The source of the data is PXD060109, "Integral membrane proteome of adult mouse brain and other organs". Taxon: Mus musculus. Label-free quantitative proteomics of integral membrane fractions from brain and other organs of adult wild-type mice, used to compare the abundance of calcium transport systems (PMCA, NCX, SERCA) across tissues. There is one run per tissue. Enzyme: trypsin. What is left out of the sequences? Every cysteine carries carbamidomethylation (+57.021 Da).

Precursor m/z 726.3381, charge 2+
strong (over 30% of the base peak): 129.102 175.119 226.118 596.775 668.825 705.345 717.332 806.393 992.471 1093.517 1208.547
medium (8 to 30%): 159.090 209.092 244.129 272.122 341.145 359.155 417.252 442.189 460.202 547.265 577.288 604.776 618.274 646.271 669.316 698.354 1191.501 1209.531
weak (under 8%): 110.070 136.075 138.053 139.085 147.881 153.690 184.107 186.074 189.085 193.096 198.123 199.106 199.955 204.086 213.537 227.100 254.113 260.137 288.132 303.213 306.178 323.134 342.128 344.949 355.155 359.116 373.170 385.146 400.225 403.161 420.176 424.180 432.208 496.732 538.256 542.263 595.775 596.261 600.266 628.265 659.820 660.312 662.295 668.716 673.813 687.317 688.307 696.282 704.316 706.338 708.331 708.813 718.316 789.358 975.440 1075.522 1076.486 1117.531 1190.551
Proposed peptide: DKDTWTQCNKR (prob. 99%)
PTMs: only the fixed ones | Theoretical neutral mass: 1450.6623 Da | Matched intensity: 67% | Cleavages seen: 10 of 10 | Organism: Mus musculus | Neutral mass: 1450.662 Da
Matched peaks: 175.12 -> y1 | 303.21 -> y2 | 417.25 -> y3 | 577.29 -> y4 | 705.35 -> y5 | 806.39 -> y6 | 992.47 -> y7 | 1093.52 -> y8 | 547.27 -> y8 2+ | 1208.55 -> y9 | 604.78 -> y9 2+ | 668.83 -> y10 2+ | 244.13 -> b2 | 359.16 -> b3 | 460.20 -> b4 | 400.23 -> y3-NH3 | 789.36 -> y6-NH3 | 975.44 -> y7-NH3 | 1076.49 -> y8-NH3 | 538.26 -> y8-H2O 2+ | 595.78 -> y9-H2O 2+ | 596.26 -> y9-NH3 2+ | 659.82 -> y10-H2O 2+ | 660.31 -> y10-NH3 2+ | 226.12 -> b2-H2O | 227.10 -> b2-NH3 | 341.15 -> b3-H2O | 342.13 -> b3-NH3 | 442.19 -> b4-H2O | 628.27 -> b5-H2O | 432.21 -> a4 | 717.33 -> prec-H2O 2+ | 260.14 -> internal TW-CO | 288.13 -> internal TW | 403.16 -> internal DTW | 159.09 -> immonium W